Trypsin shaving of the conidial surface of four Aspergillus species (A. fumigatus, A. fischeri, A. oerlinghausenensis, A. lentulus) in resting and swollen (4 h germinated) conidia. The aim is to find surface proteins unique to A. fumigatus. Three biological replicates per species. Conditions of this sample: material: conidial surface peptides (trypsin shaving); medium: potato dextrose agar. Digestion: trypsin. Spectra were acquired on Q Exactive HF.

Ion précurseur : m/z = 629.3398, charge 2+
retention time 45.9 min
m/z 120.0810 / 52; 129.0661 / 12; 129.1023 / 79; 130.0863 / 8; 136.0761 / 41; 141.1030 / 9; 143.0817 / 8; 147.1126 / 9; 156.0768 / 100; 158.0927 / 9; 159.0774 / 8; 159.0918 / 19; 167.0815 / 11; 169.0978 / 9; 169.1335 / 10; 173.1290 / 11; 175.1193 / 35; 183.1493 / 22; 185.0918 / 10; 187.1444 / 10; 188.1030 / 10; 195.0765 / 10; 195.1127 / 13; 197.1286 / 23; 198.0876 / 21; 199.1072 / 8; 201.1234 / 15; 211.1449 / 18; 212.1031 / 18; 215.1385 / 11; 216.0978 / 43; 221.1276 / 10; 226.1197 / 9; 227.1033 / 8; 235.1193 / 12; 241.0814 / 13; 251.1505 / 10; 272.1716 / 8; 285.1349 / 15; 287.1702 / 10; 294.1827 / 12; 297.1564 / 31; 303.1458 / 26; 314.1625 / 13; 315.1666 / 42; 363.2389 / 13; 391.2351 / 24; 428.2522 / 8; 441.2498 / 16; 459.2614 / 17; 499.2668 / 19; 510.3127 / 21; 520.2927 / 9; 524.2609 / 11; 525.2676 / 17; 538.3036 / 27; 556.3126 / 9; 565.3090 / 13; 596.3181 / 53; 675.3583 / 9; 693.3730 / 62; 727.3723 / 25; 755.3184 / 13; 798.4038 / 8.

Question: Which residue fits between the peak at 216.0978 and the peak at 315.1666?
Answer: Observed difference: 99.0688. Matching residue: valine (V). Residue mass: 99.0684.

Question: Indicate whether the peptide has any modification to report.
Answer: No modifications to list.

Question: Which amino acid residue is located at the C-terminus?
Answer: Histidine (H).

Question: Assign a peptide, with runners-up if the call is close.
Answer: NTVIHPPPVFH
Confidence in the match: confident, 99%
Alternative assignments: none in contention

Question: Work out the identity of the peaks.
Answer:
  156.0768 y1
  693.3730 y6
  596.3181 y5
  120.0810 imm. F
  216.0978 b2
  315.1666 b3
  297.1564 b3-H2O
  538.3036 PPPVF internal
  303.1458 y2
  391.2351 PPPV internal
  198.0876 b2-H2O
  499.2668 y4
  441.2498 PPVF internal
  285.1349 y2-H2O
  565.3090 b5
  294.1827 PPV internal
  287.1702 a3
  188.1030 a2
  428.2522 b4

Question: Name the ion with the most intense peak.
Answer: m/z 156.0768 is labelled y1, which refers to the last residue (H), charge 1+.

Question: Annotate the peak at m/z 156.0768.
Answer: The signal at m/z 156.0768 corresponds to y1, namely the last residue (H), charge 1+.

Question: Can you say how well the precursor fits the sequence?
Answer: The m/z should be 629.3406 in theory, so the error is -1.2 ppm.

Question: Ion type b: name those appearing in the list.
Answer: b2, b3, b4 and b5.